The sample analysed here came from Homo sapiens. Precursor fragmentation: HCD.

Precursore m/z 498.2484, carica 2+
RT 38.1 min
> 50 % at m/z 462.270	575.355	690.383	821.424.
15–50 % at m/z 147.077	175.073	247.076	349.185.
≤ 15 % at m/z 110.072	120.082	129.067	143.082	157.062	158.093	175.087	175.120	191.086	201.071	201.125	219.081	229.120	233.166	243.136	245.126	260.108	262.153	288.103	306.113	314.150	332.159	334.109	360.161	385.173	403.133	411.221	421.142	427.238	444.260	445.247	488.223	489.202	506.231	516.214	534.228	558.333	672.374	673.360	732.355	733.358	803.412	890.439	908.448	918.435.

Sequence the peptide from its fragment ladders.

The precursor sits at m/z 498.2484 with charge 2+, so the neutral mass is 994.482 Da.

y series read C-terminus first; origin at water plus a proton (19.018):
y1 175.120: +156.102 = R
y2 262.153: +87.033 = S
y3 349.185: +87.032 = S
y4 462.270: +113.085 = L/I
y5 575.355: +113.085 = L/I
y6 690.383: +115.028 = D
y7 821.424: +131.041 = M
Whole peptide (MH+) minus the last y ion: 174.07 = perhaps S + S

We read the b series from the N-terminus, starting from a proton (1.007):
b2 175.073: +174.066 = perhaps S + S
b3 306.113: +131.040 = M
b4 421.142: +115.029 = D
b5 534.228: +113.086 = L/I

These steps get as far as [174.066]MDLLSSR, leaving the gaps open. Each L may be isoleucine.

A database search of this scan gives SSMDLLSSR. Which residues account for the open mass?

- SS: calculated 174.064, observed 174.066
Whole peptide: calculated 994.475 Da, measured 994.482.

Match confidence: 99%
Fragment matches: a2 = 147.077; b2-H2O = 157.062; y1-NH3 = 158.093; b2 = 175.073; y1 = 175.120; internal SM-CO = 191.086; internal SM-H2O = 201.071; internal LS = 201.125; internal SM = 219.081; internal DL = 229.120; y2-NH3 = 245.126; internal MD = 247.076; y2 = 262.153; b3-H2O = 288.103; b3 = 306.113; y3-NH3 = 332.159; internal SMD = 334.109; y3 = 349.185; internal MDL = 360.161; b4-H2O = 403.133; b4 = 421.142; y4-H2O = 444.260; y4-NH3 = 445.247; y4 = 462.270; a5 = 506.231; b5-H2O = 516.214; b5 = 534.228; y5-NH3 = 558.333; y5 = 575.355; y6-H2O = 672.374; y6-NH3 = 673.360; y6 = 690.383; y7-H2O = 803.412; y7 = 821.424; y8-H2O = 890.439